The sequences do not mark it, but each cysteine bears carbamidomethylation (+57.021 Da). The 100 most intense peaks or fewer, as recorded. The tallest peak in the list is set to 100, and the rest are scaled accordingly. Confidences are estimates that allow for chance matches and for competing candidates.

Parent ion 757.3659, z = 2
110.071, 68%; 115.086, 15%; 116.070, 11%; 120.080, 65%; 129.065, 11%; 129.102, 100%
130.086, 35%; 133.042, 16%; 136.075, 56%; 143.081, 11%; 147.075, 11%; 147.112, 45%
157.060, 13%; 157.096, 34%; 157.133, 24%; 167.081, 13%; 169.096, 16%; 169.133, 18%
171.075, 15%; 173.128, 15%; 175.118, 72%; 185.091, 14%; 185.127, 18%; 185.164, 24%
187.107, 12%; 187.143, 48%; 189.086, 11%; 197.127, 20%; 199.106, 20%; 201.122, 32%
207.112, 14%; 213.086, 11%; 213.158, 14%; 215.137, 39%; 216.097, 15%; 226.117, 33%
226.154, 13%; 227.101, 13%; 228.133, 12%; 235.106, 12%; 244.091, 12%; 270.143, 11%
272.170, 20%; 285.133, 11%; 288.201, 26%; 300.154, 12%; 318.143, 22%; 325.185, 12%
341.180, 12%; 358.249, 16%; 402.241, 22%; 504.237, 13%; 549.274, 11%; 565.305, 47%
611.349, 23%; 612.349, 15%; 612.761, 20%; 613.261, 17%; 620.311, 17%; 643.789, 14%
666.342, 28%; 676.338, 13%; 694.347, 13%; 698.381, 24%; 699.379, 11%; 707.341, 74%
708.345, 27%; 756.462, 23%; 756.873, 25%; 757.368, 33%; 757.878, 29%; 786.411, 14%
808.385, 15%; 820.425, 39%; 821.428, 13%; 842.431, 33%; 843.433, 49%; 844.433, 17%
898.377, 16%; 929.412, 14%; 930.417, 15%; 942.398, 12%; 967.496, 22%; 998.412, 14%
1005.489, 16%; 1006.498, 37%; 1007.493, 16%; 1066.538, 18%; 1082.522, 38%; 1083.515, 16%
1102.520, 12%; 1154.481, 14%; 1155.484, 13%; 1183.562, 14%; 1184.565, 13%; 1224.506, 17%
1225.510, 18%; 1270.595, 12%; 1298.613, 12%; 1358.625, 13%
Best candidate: GVSSTDFISANYPR [almost certain]
PTMs: none
Molecular formula: C66H100N18O23
Calculated monoisotopic mass: 1512.7209 Da
Intensity explained: 31%
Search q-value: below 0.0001
Organism: Sparus aurata
Neutral mass: 1512.717 Da
Residues the ladder does not order: G1-V2, N11-Y12
Fragment ions: y1 +R (175.118) | y2 +P (272.170) | y4 +NY (549.274) | y5 +A (620.311) | y6 +S (707.341) | y7 +I (820.425) | y8 +F (967.496) | y9 +D (1082.522) | y10 +T (1183.562) | y11 +S (1270.595) | b2 +GV (157.096) | b3-H2O (226.117) | a2 (129.102) | prec++ (757.368) | imm F (120.080) | imm Y (136.075) | y6 iso1 (708.345) | y7 iso1 (821.428) | y10 iso1 (1184.565)

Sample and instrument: Species: Sparus aurata. Proteins were digested with trypsin. The measurements were made on Q Exactive.